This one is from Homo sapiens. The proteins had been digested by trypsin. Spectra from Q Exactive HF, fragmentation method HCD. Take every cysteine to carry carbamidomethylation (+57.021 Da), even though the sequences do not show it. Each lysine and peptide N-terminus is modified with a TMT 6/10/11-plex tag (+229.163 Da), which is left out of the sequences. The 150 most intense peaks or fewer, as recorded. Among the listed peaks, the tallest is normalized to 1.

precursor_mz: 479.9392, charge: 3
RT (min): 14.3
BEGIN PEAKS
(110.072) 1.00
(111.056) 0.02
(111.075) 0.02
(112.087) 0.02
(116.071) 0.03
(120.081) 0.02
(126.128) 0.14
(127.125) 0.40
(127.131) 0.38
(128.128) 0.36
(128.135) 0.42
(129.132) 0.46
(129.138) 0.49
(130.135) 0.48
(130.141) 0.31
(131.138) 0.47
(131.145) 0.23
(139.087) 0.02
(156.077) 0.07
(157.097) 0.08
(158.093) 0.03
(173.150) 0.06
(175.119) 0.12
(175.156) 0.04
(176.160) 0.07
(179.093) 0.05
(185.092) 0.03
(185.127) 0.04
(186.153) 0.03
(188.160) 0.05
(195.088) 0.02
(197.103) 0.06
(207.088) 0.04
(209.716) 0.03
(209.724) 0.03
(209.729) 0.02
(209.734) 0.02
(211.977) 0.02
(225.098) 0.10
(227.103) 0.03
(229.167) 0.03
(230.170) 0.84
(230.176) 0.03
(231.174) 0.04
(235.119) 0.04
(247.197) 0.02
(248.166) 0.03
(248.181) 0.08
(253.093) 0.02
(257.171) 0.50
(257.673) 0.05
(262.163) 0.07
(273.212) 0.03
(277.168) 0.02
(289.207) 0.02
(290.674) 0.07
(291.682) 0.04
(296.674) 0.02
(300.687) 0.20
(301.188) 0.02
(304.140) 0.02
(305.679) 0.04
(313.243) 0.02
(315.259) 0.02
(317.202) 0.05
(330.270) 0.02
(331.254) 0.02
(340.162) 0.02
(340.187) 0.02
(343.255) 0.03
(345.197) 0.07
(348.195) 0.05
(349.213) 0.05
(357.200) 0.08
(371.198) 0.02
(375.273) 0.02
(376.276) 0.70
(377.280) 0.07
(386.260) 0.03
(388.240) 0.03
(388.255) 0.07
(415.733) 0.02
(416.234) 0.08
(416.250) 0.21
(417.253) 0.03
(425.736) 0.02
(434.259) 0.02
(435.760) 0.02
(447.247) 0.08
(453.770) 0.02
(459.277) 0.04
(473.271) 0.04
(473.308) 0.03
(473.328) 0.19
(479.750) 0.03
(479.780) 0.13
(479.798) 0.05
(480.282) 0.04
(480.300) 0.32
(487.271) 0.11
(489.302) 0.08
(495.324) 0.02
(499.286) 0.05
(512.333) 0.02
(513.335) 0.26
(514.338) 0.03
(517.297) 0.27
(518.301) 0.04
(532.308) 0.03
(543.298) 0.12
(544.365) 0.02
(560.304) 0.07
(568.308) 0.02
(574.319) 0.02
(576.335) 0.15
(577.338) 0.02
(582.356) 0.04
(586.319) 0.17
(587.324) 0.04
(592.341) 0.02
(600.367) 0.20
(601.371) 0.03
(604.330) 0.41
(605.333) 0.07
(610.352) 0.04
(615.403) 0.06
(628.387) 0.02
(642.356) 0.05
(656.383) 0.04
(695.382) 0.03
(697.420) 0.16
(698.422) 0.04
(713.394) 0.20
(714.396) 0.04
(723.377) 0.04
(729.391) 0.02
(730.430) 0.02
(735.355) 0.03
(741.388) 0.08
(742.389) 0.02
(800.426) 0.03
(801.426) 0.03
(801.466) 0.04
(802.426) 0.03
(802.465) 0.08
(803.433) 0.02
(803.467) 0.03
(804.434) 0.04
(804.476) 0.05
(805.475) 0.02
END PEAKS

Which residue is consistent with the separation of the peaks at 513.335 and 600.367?
Gap 87.032: serine (S), residue mass 87.032.

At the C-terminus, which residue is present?
K, lysine.

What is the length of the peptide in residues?
8 amino acid residues.

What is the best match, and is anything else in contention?
WTSHPSHK
Confidence: almost certain
Alternatives: nothing close

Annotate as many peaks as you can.
110.072 immonium H
111.075 immonium H isotope
126.128 reporter
127.125 reporter
127.131 reporter
128.128 reporter
128.135 reporter
129.132 reporter
129.138 reporter
130.135 reporter
130.141 reporter
131.138 reporter
131.145 reporter
157.097 internal PS-CO
185.092 internal PS
197.103 internal SH-CO
207.088 internal SH-H2O
225.098 internal SH
230.170 tag ion
231.174 tag ion isotope
235.119 internal HP
257.171 y2²⁺
257.673 y2²⁺ isotope
291.682 y3-H2O²⁺
300.687 y3²⁺
301.188 y3²⁺ isotope
349.213 y4²⁺
371.198 b4²⁺
376.276 y1
377.280 y1 isotope
388.255 a1
416.250 b1
417.253 b1 isotope
489.302 a2
495.324 y2-H2O
499.286 b2-H2O
513.335 y2
514.338 y2 isotope
517.297 b2
518.301 b2 isotope
576.335 a3
577.338 a3 isotope
582.356 y3-H2O
586.319 b3-H2O
587.324 b3-H2O isotope
600.367 y3
601.371 y3 isotope
604.330 b3
605.333 b3 isotope
697.420 y4
698.422 y4 isotope
713.394 a4
714.396 a4 isotope
723.377 b4-H2O
741.388 b4
742.389 b4 isotope